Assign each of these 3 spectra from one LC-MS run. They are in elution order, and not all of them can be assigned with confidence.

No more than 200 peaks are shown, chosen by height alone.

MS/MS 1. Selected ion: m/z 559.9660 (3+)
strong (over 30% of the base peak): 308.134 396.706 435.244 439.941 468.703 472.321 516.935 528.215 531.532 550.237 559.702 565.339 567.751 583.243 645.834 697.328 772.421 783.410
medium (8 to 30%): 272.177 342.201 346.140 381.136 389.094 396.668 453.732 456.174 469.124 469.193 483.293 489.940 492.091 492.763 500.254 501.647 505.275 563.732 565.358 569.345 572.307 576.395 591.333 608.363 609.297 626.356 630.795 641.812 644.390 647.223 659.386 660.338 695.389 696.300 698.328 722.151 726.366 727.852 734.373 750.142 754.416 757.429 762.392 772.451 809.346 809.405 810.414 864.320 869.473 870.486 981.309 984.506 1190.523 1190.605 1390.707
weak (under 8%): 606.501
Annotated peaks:
- y4, 472.32
- y7, 772.42
- y8, 869.47
- y8^2, 435.24
- y9, 984.51
- y9^2, 492.76
- y13^2, 726.37
- b3, 342.20
- b7, 809.41
- b8^2, 453.73
- b13, 1390.71
- y5-NH3, 569.35
- y6-NH3, 626.36
- y7-H2O, 754.42
- y11-H2O, 1190.61
- y12-NH3^2, 660.34
- b12-NH3^2, 630.80
Rank 1: ILDKHSDPEGNALLR, 0.99
Modified residues: none | Bonds covered: 7 of 14 | Protein's organism: Caulobacter vibrioides

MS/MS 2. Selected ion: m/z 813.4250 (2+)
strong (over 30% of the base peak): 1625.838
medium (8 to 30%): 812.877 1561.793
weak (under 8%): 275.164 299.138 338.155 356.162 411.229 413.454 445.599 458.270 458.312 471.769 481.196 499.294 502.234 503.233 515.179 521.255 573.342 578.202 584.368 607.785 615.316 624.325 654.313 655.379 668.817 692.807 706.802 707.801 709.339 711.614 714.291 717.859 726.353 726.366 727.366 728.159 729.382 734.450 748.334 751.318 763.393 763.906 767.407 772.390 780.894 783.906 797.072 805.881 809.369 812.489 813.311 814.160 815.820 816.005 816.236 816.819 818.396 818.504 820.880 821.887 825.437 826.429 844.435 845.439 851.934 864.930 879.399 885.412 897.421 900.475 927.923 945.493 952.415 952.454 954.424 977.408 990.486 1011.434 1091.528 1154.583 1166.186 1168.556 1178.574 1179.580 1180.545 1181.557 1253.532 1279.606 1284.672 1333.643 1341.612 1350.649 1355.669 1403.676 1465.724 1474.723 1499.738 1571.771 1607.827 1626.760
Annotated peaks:
- y4, 458.31
- y5, 573.34
- y8, 900.48
- b6, 726.37
- b8, 952.45
- b10, 1168.56
- y10-NH3, 1154.58
- b3-H2O, 338.16
- b6-NH3, 709.34
- b13-NH3^2, 717.86
- prec, 1625.84
- b6 isotope, 727.37
Rank 1: AFHVRDPETDALVR, 0.60

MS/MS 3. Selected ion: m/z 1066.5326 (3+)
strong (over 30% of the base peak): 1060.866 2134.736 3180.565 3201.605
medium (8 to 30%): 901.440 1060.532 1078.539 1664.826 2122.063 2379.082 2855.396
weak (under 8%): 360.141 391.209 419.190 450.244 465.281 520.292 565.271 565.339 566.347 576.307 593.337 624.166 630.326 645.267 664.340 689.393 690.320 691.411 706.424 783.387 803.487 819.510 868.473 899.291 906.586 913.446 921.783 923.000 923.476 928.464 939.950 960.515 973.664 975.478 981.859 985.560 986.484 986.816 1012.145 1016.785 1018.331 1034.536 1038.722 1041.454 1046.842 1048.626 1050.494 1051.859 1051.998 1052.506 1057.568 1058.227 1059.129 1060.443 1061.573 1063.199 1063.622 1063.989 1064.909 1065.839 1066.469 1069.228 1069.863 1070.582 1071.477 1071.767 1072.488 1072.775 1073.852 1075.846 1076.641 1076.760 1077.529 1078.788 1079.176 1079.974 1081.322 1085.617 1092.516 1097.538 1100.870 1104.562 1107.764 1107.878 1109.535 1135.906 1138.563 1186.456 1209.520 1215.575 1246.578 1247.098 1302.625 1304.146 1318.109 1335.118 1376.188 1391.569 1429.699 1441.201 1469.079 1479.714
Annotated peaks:
- y4, 450.24
- y5, 565.27
- y6, 664.34
- y15, 1664.83
- y16^2, 901.44
- y21, 2379.08
- y22^2, 1246.58
- y25, 2855.40
- b5, 593.34
- b6, 706.42
- b7, 819.51
- b5-NH3, 576.31
- b6-NH3, 689.39
- b17-NH3^2, 975.48
- prec-H2O^3, 1060.53
- prec-NH3^3, 1060.87
Rank 1: QLTHLLIYNNGEHPHQAQNPEVVDFAGR, 0.90
Modified residues: none | Bonds covered: 9 of 27 | Protein's organism: Caulobacter vibrioides

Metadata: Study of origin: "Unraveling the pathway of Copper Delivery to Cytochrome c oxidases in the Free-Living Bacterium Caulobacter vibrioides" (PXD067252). The sample under study is from Caulobacter vibrioides NA1000. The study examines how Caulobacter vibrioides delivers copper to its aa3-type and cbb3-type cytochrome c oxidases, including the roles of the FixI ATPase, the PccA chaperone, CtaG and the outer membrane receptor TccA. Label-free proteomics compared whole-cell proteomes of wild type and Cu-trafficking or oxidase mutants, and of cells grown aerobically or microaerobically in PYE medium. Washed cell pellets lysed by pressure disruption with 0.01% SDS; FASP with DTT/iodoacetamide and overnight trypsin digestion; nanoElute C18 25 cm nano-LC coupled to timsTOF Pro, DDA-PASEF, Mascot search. Sample conditions: strain: NA1000; material: whole cells. The peptides result from digestion with trypsin. The measurements were made on timsTOF Pro.